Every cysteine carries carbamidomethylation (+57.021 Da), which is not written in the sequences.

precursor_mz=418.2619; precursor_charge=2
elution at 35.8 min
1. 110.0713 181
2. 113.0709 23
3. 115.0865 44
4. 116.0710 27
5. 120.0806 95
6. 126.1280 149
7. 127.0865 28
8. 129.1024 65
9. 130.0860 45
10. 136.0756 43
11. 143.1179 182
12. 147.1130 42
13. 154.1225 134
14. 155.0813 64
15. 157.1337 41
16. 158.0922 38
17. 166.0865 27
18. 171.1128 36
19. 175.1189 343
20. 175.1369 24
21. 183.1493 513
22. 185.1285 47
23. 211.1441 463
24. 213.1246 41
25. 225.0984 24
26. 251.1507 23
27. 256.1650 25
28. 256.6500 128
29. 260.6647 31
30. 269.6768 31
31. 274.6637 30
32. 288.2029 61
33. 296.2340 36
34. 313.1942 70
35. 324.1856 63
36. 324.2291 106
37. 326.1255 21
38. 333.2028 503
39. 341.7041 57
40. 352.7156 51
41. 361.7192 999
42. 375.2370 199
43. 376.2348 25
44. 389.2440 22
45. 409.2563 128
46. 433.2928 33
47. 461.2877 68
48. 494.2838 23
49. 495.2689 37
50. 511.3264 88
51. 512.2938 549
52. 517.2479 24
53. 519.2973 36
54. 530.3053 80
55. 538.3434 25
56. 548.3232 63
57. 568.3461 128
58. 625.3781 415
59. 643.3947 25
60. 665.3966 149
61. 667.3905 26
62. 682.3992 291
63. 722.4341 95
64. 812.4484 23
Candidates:
- IPLSHIR (prob. 55%)
- IPLHSIR (prob. 35%)
The order of two neighbouring residues is in doubt.
Precursor neutral mass: 834.509 Da
Annotation for the leading candidate:
110.0713	Imm-H
158.0922	y1-NH3
175.1189	y1
183.1493	a2
211.1441	b2
225.0984	int(SH)
251.1507	int(HI)
256.6500	y4++
274.6637	b5++
288.2029	y2
296.2340	a3
313.1942	y5++
324.2291	b3
352.7156	y6-H2O++
361.7192	y6++
409.2563	p-H2O++
494.2838	y4-H2O
495.2689	y4-NH3
512.2938	y4
530.3053	b5-H2O
548.3232	b5
625.3781	y5
643.3947	b6-H2O
722.4341	y6

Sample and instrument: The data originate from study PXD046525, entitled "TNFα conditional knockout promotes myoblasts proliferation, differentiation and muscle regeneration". Sample source (organism): Mus musculus. The sample: material: primary myoblasts; genotype: floxed control (Tnf flox); time: 2 days differentiation; extract: cytoplasmic protein fraction. Enzymatic digestion was performed using trypsin. Spectra from Orbitrap Exploris 480, fragmentation method HCD.